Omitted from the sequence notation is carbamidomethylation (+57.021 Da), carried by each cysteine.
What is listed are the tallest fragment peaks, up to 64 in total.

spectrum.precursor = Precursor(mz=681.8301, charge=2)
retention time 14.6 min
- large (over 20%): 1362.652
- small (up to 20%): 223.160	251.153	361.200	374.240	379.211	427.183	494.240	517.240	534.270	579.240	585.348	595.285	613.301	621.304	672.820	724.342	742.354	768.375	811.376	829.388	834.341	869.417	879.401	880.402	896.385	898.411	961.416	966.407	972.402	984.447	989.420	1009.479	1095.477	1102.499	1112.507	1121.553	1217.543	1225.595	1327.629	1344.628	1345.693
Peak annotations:
ion	m/z
y3	374.24
y4	534.27
y5	621.30
y6	768.38
y7	869.42
y8	984.45
y9	1112.51
y10	1225.60
y10++	613.30
b2	251.15
b3	379.21
b4	494.24
b5	595.29
b6	742.35
b7	829.39
b8	989.42
b9	1102.50
y4-NH3	517.24
y9-NH3	1095.48
b3-H2O	361.20
b6-H2O	724.34
b7-H2O	811.38
b8-NH3	972.40
a8	961.42
parent-H2O++	672.82
parent	1362.65
Candidate peptides: {"HIQDTFSCLNK": 0.99}
Monoisotopic mass: 1361.6398 Da
Precursor mass error: +4.3 ppm
Intensity explained: 86%
Cleavages seen: 9 of 10
Protein: Elongation factor 1-gamma, putative (PBANKA_1352000, A0A509AY13)
Protein positions: 123-133
Measured neutral mass: 1361.646 Da

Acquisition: enzyme=trypsin. Acquisition instrument: timsTOF Pro.